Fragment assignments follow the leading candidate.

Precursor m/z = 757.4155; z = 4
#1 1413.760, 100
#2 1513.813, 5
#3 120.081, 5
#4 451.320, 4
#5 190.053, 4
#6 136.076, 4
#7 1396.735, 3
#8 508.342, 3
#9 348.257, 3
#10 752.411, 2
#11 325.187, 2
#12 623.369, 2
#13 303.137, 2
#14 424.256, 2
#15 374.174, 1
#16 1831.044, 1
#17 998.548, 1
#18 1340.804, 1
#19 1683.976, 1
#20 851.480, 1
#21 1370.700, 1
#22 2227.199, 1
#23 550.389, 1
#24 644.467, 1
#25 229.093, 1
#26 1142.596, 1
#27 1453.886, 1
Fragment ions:
  451.32 y1
  550.39 y2
  1340.80 y6
  1453.89 y7
  1683.98 y9
  1831.04 y10
  190.05 b1
  303.14 b2
  374.17 b3
  120.08 imm. F
  136.08 imm. Y
Peptide candidates:
1. [Acetyl]-M[Oxidation]IAAQLLAYYFTELK[TMTpro]DDQVK[TMTpro] - very likely
Elemental formula: C127[13C]14H222N26[15N]4O40S | Calculated monoisotopic mass: 3025.6331 Da | Error: -0.1 ppm | Intensity explained: 17% | Bonds covered: 9 of 19 | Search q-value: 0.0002 | Protein's organism: Rattus norvegicus | Stretches of unproven order: A4-Y10, T12-E13, K15-Q18

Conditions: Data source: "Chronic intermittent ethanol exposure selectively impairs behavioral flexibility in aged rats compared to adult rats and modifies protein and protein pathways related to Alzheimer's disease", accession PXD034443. The biological material was derived from Rattus norvegicus. Sample details: material: hippocampus; time: young adult (8 weeks old at start); tmt mix: ethanol gavage and water gavage rats; fraction: 14. Digestion enzyme: trypsin. Spectra were acquired on Q Exactive HF.